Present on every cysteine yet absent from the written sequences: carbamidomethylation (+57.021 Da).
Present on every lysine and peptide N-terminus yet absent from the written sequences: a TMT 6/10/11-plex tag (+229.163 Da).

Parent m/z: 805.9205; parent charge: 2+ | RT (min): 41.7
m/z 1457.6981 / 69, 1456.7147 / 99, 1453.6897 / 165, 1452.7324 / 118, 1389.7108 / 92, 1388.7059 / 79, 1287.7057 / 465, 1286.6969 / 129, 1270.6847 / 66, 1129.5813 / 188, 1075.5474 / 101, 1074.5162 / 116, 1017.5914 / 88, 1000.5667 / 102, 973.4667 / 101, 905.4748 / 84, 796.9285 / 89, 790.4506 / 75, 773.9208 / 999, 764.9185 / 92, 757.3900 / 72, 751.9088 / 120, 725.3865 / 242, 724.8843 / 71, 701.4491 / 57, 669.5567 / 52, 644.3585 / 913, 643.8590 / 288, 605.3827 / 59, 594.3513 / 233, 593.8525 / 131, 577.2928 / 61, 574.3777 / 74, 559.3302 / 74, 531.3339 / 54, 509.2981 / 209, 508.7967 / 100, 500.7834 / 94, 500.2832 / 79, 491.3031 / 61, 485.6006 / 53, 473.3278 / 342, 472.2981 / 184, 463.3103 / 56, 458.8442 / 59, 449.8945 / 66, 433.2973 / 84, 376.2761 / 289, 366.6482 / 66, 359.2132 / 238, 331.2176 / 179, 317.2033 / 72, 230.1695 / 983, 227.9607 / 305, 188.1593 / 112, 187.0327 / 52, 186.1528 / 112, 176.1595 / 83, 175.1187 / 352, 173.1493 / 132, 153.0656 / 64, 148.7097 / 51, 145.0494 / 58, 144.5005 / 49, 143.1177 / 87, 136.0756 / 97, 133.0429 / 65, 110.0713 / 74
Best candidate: ELSM[Oxidation]DESTPK - 99%
Modified residues: oxidation on M4
Chemical formula: C62[13C]8H117N13[15N]2O25S
Theoretical neutral mass: 1609.8275 Da
Error: -0.6 ppm
Backbone bonds with an ion: 8 of 9
Measured neutral mass: 1609.826 Da
Order not shown by the fragments: E6-S7
Ions assigned:
- 230.1695: intact tag
- 331.2176: a1
- 359.2132: b1
- 376.2761: y1
- 472.2981: b2
- 473.3278: y2
- 531.3339: a3
- 559.3302: b3
- 574.3777: y3
- 757.3900: b5-CH4SO
- 773.9208: precursor-CH4SO++
- 790.4506: y5
- 905.4748: y6
- 973.4667: b7-CH4SO
- 1074.5162: b8-CH4SO
- 1075.5474: y8-CH4SO

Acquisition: The sample was obtained from Drosophila melanogaster. Experimental condition: material: embryos; time: 18-24 h after egg laying; extract: anti-HA immunoprecipitation; mixed conditions: BRWD3-HA IP and Oregon-R control IP, 3 replicates each. The peptides result from digestion with trypsin. Instrument: Orbitrap Fusion, HCD.